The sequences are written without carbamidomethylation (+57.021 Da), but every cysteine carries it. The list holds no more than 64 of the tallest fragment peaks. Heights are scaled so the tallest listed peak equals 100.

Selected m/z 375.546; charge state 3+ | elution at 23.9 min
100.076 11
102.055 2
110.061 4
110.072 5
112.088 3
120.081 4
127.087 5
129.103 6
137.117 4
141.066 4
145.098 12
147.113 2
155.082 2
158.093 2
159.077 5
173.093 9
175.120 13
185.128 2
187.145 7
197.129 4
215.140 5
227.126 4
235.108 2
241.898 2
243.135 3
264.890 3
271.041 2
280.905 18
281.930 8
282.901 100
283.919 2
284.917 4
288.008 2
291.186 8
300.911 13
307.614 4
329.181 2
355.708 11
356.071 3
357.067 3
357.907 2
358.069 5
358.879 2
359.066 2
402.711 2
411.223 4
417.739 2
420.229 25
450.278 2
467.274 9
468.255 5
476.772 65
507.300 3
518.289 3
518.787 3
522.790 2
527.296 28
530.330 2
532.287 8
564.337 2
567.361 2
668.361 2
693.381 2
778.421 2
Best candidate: ATLEEHLRR
Conf.: firm, 99%
Not ruled out: none in contention
PTMs: none; Elemental formula: C47H81N17O15; Share of listed intensity explained: 46%; From protein: Centrosomal protein of 170 kDa (CEP170, Q5SW79); Protein positions: 394-402; Precursor neutral mass: 1123.616 Da; Residues whose order the peaks leave open: H6-R8
Fragment matches: 175.120 (y1); 291.186 (y4^2); 355.708 (y5^2); 420.229 (y6^2); 476.772 (y7^2); 527.296 (y8^2); 173.093 (b2); 158.093 (y1-NH3); 564.337 (y4-NH3); 693.381 (y5-NH3); 411.223 (y6-H2O^2); 468.255 (y7-NH3^2); 518.289 (y8-H2O^2); 518.787 (y8-NH3^2); 155.082 (b2-H2O); 145.098 (a2); 187.145 (internal TL-CO); 197.129 (internal TL-H2O); 215.140 (internal TL); 243.135 (internal LE); 102.055 (E immonium); 110.072 (H immonium); 112.088 (R-NH3 immonium)

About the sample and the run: Sample organism: Homo sapiens. Sample details: strain: SH-SY5Y; material: cells; genotype: tetracycline-inducible TrkA expression, induced; treatment: NGF, unstimulated control (SILAC mix); method: Q Exactive, triple SILAC labelling; extract: TrkA interactome pull-down; silac time points: 0, 5, 10 min. Digestion: trypsin. Ions fragmented via HCD.